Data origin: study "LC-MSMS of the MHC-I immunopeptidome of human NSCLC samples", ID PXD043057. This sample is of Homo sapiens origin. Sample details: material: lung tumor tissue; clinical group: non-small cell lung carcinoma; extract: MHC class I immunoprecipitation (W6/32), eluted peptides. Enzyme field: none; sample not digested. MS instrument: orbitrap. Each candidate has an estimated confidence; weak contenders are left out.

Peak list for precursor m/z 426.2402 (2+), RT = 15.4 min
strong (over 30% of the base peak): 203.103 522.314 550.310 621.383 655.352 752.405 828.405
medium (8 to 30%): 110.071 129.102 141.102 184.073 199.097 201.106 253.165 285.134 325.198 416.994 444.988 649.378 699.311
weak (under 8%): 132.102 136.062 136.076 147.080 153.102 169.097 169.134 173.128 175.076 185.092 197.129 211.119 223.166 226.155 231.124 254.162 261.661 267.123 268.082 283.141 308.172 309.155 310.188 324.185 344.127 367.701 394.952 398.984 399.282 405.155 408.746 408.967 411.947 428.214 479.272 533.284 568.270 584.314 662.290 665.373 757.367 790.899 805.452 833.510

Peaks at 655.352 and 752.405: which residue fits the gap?
A difference of 97.053 is observed; it matches proline (P), residue mass 97.053.

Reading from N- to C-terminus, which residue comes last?
That is serine (S).

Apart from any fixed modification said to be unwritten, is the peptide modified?
No.

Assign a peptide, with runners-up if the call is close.
VPARPGAPS (very high)

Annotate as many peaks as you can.
| m/z | ion |
|---|---|
| 169.134 | a2 |
| 185.092 | y2-H2O |
| 197.129 | b2 |
| 203.103 | y2 |
| 325.198 | internal PAR |
| 367.701 | y8-H2O(2+) |
| 428.214 | y5 |
| 479.272 | internal PARPG |
| 550.310 | internal PARPGA |
| 584.314 | y6 |
| 621.383 | a7 |
| 649.378 | b7 |
| 655.352 | y7 |
| 752.405 | y8 |

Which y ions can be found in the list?
y2, y5, y6, y7 and y8.

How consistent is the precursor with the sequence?
Theory gives m/z 426.2403; the error is then -0.3 ppm.